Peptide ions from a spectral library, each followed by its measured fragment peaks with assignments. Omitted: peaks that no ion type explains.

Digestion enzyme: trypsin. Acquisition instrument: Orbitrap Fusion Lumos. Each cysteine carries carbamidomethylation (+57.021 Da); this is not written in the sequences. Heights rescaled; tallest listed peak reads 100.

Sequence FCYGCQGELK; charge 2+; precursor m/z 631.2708
120.081:67% <Imm-F>,
129.102:6% <y1-H2O>,
130.086:5% <y1-NH3>,
133.043:7% <Imm-C(cam)>,
136.076:21% <Imm-Y>,
147.113:10% <y1>,
260.196:12% <y2>,
280.111:13% <a2>,
289.097:3% <internal-CQ>,
296.106:17% <internal-CY-CO>,
308.106:36% <b2>,
315.129:3% <internal-QGE>,
324.101:3% <internal-CY>,
346.117:3% <internal-GCQ>,
371.229:3% <y3-H2O>,
381.121:7% <internal-CYG>,
446.261:16% <y4>,
557.295:6% <y5-NH3>,
574.320:8% <y5>,
734.348:12% <y6>,
791.371:65% <y7>,
937.407:4% <y8-NH3>,
954.433:100% <y8>,
1096.451:4% <y9-H2O>,
1114.462:19% <y9>
Confidence: high, 99%

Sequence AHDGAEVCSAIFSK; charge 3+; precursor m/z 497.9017
102.055:6% <Imm-E>,
110.071:8% <Imm-H>,
120.081:5% <Imm-F>,
129.102:9% <y1-H2O>,
130.086:4% <y1-NH3>,
133.043:33% <Imm-C(cam)>,
147.113:10% <y1>,
209.103:20% <b2>,
216.134:4% <y2-H2O>,
234.145:20% <y2>,
272.160:7% <internal-SAI>,
301.095:6% <internal-CSA-H2O>,
319.107:15% <internal-CSA>,
324.129:8% <b3>,
381.153:7% <b4>,
381.212:38% <y3>,
406.701:4% <y7^2>,
424.194:6% <a5>,
432.189:4% <internal-CSAI>,
452.186:27% <b5>,
494.296:21% <y4>,
553.236:11% <a6>,
563.219:8% <b6-H2O>,
565.335:18% <y5>,
581.230:100% <b6>,
662.287:4% <b7-H2O>,
680.300:27% <b7>,
812.396:35% <y7>
Confidence: high, 99%

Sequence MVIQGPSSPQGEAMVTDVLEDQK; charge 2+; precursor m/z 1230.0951
101.070:11% <Imm-Q>,
129.102:10% <y1-H2O>,
203.121:63% <a2>,
226.118:27% <internal-PQ>,
231.116:100% <b2>,
242.149:33% <internal-IQ>,
257.161:20% <y2-H2O>,
258.142:28% <y2-NH3>,
275.171:35% <y2>,
283.140:13% <internal-QGP>,
299.173:14% <internal-IQG>,
344.201:23% <b3>,
390.196:27% <y3>,
412.181:27% <internal-PQGE>,
472.258:10% <b4>,
483.218:16% <internal-PQGEA>,
501.227:13% <y4-H2O>,
519.241:40% <y4>,
529.281:9% <b5>,
614.264:20% <internal-PQGEAM>,
632.324:53% <y5>,
731.396:28% <y6>,
846.418:23% <y7>,
947.471:65% <y8>,
1046.542:45% <y9>,
1177.578:15% <y10>,
1248.605:41% <y11>,
1434.675:42% <y13>,
1659.773:18% <y15>
Confidence: high, 99%

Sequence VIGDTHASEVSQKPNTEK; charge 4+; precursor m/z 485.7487
110.071:34% <Imm-H>,
129.102:51% <y1-H2O>,
130.086:19% <y1-NH3>,
147.113:28% <y1>,
185.165:74% <a2>,
258.144:13% <y2-H2O>,
411.161:11% <internal-GDTH>,
442.194:12% <internal-PNTE>,
588.298:100% <y5>,
716.392:24% <y6>,
931.484:40% <y8>,
1030.550:16% <y9>,
1246.630:13% <y11>,
1317.662:38% <y12>,
1454.718:17% <y13>,
1555.766:35% <y14>,
1709.810:24% <y16-H2O>,
1727.816:91% <y16>,
1840.896:26% <y17>
Confidence: high, 99%